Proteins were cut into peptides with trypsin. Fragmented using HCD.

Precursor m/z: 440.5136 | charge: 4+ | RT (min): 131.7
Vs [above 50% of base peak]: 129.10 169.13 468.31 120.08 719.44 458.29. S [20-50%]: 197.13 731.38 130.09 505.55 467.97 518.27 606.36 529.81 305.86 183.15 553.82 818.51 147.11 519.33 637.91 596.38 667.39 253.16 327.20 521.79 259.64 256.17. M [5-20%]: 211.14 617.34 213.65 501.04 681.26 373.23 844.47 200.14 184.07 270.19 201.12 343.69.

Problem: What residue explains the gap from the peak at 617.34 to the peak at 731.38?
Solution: Subtraction gives 114.04, which matches the residue mass of asparagine (N) (114.04).

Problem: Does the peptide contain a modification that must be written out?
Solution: Affirmative: oxidation on M4.

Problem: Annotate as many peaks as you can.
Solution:
147.11	y1 +K
519.33	y4 +PFK
606.36	y5 +S
719.44	y6 +I
818.51	y7 +V
458.29	y8++ +P
305.86	y8+++
270.19	b2 +IR
518.27	b4 +TM[Oxidation]
259.64	b4++
617.34	b5 +V
731.38	b6 +N
844.47	b7 +L
129.10	y1-H2O
130.09	y1-NH3
253.16	b2-NH3
667.39	b6-CH4SO
169.13	int(PV-CO)
183.15	int(LP-CO)
197.13	int(PV)
201.12	int(IS)
211.14	int(LP)
327.20	int(VNL)
373.23	int(PFK)
120.08	immonium F

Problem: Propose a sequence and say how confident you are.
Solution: {"IRTM[Oxidation]VNLPVISPFKK": 0.99}

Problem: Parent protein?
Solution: Inositol-trisphosphate 3-kinase A (ITPKA, P23677), residues 170 to 184.

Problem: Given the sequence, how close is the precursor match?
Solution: Error in ppm: +1.5 (calculated m/z 440.5129).

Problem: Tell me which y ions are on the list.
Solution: y1, y4, y5, y6, y7 and y8.